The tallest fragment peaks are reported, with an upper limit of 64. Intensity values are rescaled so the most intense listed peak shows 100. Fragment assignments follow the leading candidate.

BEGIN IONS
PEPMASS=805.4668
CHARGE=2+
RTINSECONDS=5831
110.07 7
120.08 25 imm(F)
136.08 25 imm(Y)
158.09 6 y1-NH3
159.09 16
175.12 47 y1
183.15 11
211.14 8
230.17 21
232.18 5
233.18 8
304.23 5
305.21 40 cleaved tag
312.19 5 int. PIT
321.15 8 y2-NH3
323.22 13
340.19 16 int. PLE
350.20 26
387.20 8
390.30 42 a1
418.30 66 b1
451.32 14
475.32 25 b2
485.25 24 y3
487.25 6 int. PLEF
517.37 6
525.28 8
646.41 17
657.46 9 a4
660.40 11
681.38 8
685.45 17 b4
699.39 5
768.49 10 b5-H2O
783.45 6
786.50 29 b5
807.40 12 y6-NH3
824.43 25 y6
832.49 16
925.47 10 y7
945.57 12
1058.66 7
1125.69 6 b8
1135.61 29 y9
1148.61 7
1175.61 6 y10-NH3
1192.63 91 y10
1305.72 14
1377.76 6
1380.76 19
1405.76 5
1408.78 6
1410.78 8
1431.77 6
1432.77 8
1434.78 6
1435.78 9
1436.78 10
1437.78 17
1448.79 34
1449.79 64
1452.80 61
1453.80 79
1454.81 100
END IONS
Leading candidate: (tmtpro)-IGPITPLEFYR
Confidence in the match: 0.99
Elemental formula: C71[13C]7H121N15[15N]2O19; Monoisotopic mass: 1608.9200 Da; Precursor error: -0.6 ppm; Protein: Bleomycin hydrolase (BLMH, Q13867); Position in protein: 245-255; Taxon: Homo sapiens; Neutral mass: 1608.919 Da; Stretches of unproven order: P3-I4, P6-E8, F9-Y10
Probably co-isolated: (tmtpro)-LVEWIIVQC(cam)GPDVGRPDR/3 at m/z 805.10, with 387.20 (y3), 517.37 (b2), 646.41 (b3), 699.39 (y6), 832.49 (b4), 945.57 (b5), 1058.66 (b6)

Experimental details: Organism of origin: Homo sapiens. The digest was prepared with trypsin. MS instrument: Orbitrap Exploris 480 | fragmentation: HCD.